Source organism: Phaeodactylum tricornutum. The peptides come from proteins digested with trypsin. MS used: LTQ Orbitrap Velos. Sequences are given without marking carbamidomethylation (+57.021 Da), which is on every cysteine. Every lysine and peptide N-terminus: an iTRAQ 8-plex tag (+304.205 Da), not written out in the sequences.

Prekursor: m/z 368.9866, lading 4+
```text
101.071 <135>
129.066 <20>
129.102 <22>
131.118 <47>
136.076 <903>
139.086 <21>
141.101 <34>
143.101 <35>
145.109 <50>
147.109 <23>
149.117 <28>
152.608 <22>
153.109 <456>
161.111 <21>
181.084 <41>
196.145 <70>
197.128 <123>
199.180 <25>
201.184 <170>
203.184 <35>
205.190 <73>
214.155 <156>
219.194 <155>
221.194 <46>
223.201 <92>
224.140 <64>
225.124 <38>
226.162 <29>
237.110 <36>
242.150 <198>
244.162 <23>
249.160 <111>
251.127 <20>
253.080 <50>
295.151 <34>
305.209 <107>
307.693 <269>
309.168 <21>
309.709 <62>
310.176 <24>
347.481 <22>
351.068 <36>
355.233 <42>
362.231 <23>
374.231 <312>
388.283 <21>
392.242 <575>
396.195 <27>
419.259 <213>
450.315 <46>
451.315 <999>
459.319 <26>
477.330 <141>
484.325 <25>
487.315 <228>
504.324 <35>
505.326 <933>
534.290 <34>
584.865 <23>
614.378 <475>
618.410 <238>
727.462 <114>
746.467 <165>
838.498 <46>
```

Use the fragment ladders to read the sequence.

Precursor m/z 368.9866 at 4+ works out to 1471.917 Da neutral mass.

y series, read from the C-terminus, starting from water plus a proton (19.018):
y1 451.315: +432.297 = K(+304.21)
y2 614.378: +163.063 = Y
y3 727.462: +113.084 = L/I
Between the last y ion and the whole peptide (MH+): 745.46 = an unresolved gap

b ions: N-terminus first, starting mass one proton (1.007):
b1 392.242: +391.235 = S with the terminal +304.21
b2 505.326: +113.084 = L/I
b3 618.410: +113.084 = L/I
b4 746.467: +128.057 = Q
How far from the last b ion to MH+ minus water? 708.45 = an unresolved gap

The peptide matched here is SIIQLYK; its mass is calculated as 1471.922 Da. Telling L from I takes more than these masses.

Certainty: 99%
Annotated peaks:
101.071 immonium Q
136.076 immonium Y
214.155 int(IQ-CO)
226.162 y1++
242.150 int(IQ)
305.209 intact tag
307.693 y2++
355.233 int(IIQ)
392.242 b1+
451.315 y1+
477.330 a2+
487.315 b2-H2O+
505.326 b2+
614.378 y2+
618.410 b3+
727.462 y3+
746.467 b4+
838.498 y4-NH3+